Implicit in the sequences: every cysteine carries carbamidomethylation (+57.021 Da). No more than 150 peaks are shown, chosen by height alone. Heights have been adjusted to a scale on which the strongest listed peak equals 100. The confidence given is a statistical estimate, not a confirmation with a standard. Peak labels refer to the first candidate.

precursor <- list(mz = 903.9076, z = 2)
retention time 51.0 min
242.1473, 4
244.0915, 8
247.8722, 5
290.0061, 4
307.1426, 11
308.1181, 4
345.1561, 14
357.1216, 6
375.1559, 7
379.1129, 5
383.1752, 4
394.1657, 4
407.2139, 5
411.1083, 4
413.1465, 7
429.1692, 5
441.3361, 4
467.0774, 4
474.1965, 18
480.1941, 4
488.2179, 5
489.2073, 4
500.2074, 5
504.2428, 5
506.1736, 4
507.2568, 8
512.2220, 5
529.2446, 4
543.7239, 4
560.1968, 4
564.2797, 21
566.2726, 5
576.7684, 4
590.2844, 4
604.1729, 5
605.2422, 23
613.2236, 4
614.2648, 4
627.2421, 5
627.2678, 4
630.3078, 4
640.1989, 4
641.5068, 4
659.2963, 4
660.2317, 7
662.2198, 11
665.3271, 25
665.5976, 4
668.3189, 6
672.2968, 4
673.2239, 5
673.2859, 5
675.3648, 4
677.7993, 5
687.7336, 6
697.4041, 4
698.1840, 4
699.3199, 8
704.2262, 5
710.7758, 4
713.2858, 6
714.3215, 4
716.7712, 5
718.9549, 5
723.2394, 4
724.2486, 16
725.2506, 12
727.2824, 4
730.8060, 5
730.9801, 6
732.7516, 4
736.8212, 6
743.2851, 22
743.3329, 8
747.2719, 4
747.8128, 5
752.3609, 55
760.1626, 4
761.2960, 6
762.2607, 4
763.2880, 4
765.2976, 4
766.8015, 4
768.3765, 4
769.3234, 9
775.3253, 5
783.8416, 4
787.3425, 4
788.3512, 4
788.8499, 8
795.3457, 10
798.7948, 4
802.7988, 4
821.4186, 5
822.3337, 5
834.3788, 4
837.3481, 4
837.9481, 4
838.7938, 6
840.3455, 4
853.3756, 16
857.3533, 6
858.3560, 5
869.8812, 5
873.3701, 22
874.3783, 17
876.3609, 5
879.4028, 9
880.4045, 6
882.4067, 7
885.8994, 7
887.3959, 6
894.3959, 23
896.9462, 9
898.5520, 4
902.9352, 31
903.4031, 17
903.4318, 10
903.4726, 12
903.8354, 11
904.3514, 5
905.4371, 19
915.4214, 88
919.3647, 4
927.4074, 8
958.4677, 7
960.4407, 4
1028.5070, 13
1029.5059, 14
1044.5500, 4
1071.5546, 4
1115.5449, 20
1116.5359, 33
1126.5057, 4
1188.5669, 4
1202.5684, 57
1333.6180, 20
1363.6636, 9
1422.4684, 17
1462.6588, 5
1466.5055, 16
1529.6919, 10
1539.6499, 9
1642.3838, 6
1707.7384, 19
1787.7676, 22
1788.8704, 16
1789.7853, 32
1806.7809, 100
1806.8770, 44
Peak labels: 307.1426: y2 +CK; 507.2568: y4 +TV; 564.2797: y5 +G; 665.3271: y6 +T; 752.3609: y7 +S; 915.4214: y8 +Y; 1028.5070: y9 +I; 1115.5449: y10 +S; 1202.5684: y11 +S; 1333.6180: y12 +M; 1462.6588: y13 +E; 788.8499: y14^2 +N; 1707.7384: y15 +M; 345.1561: b3 +VMN; 474.1965: b4 +E; 605.2422: b5 +M; 761.2960: b7-18; 506.1736: int MNEM; 1029.5059: y9+i
Interpretation: VMNEMSSIYSTGTVCK (high, 99%)
Molecular formula: C74H123N19O27S3 | Calculated mass: 1805.7998 Da | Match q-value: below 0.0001 | Neutral mass: 1805.801 Da | Order taken from the database: T13-V14, C15-K16

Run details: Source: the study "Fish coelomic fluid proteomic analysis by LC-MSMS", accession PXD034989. The study characterises the proteome of rainbow trout coelomic fluid and looks for proteins that explain why salmonid eggs stay viable after ovulation. Coelomic fluid from three salmonid species was compared with ovarian fluid from non-salmonid fishes. Rainbow trout coelomic fluid was also fractionated by gel filtration and anion exchange, and the fractions that preserved egg viability were analysed. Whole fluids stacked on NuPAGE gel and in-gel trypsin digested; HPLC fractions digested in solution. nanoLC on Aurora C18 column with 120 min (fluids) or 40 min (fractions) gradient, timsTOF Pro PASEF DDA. The protein sample was treated with trypsin for digestion. The measurements were made on timsTOF Pro.